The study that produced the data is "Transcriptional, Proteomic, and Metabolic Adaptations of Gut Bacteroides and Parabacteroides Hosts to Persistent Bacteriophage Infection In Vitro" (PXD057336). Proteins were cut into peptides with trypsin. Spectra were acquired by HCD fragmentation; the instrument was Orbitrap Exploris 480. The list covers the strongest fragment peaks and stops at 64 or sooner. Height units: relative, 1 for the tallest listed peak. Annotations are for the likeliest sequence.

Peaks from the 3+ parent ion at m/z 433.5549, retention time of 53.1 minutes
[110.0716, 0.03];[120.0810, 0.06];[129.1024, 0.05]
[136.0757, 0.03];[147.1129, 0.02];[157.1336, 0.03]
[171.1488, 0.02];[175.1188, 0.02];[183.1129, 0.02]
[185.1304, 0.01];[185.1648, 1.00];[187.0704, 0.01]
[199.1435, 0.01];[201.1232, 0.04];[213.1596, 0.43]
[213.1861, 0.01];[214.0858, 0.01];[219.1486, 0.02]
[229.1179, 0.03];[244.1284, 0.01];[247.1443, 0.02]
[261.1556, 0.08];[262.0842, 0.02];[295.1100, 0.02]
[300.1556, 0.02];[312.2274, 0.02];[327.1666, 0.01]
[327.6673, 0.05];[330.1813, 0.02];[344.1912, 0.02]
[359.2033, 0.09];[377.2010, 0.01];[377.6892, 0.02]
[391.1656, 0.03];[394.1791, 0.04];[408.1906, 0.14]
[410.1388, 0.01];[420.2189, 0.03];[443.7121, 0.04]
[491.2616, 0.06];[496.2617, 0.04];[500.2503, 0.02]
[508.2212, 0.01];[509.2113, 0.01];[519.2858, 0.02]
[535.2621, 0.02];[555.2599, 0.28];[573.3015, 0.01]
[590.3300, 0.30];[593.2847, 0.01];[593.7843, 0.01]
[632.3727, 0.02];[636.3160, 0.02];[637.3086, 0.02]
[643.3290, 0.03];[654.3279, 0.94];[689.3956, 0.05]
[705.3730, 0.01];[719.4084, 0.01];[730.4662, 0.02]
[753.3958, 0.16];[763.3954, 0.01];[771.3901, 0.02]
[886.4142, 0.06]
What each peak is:
175.1188,y1 +R
359.2033,y3 +PS
496.2617,y4 +H
643.3290,y5 +F
771.3901,y6 +Q
886.4142,y7 +D
443.7121,y7^2+
500.2503,y8^2+ +I
593.2847,y10^2+ +DA
229.1179,b2 +LD
300.1556,b3 +A
201.1232,a2
110.0716,H immonium
120.0810,F immonium
593.7843,y10^2+ isotope
Leading candidate: LDAIDQFHPSR
Reliability: fairly high, 90%
Modifications: none; Elemental formula: C57H87N17O18; Theoretical neutral mass: 1297.6415 Da; Matched intensity: 11%; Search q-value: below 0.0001; Protein: Signal recognition particle protein (ffh, A0A139KM24); Protein positions: 278-288; Precursor neutral mass: 1297.643 Da; Order taken from the database: P9-S10
Likely co-fragmented peptide: LVVFM(+15.99)NK/2 at m/z 433.74, with y1 147.1129, b2 213.1596, y2 261.1556, b3 312.2274, y3 408.1906, y4 555.2599, y5 654.3279, y6 753.3958